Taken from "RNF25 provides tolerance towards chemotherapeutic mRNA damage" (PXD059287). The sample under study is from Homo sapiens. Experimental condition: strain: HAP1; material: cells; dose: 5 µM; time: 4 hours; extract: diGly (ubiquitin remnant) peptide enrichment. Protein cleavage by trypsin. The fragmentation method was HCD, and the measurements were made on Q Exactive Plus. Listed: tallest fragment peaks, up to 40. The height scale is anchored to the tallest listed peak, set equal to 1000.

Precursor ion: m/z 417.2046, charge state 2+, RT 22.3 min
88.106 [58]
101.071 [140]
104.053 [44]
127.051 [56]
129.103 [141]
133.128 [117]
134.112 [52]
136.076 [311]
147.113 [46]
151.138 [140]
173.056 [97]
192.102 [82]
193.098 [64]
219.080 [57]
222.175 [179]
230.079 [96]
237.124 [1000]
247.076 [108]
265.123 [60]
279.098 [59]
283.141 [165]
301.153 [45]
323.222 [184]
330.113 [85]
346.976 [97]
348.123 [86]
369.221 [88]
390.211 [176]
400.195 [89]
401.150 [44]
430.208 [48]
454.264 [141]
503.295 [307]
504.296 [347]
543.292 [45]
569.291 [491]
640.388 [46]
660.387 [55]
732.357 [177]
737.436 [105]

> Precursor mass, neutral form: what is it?
832.395 Da, the result of (m/z minus 1.00728) times 2.

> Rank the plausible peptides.
TYDMTAK(+4)
Conf.: very high

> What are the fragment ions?
237.124 = a2; 569.291 = y5; 136.076 = imm(Y); 323.222 = y3; 222.175 = y2; 732.357 = y6; 454.264 = y4; 151.138 = y1; 133.128 = y1-H2O; 247.076 = int. DM; 348.123 = int. DMT; 330.113 = int. DMT-H2O; 265.123 = b2; 279.098 = int. YD; 219.080 = int. DM-CO; 134.112 = y1-NH3; 104.053 = imm(M)

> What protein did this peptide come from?
Intermembrane lipid transfer protein VPS13C (VPS13C, Q709C8), residues 1465 to 1471.

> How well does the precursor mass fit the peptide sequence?
The theoretical m/z is 417.2042, which gives an error of +0.9 ppm.

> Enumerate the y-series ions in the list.
y1, y2, y3, y4, y5 and y6.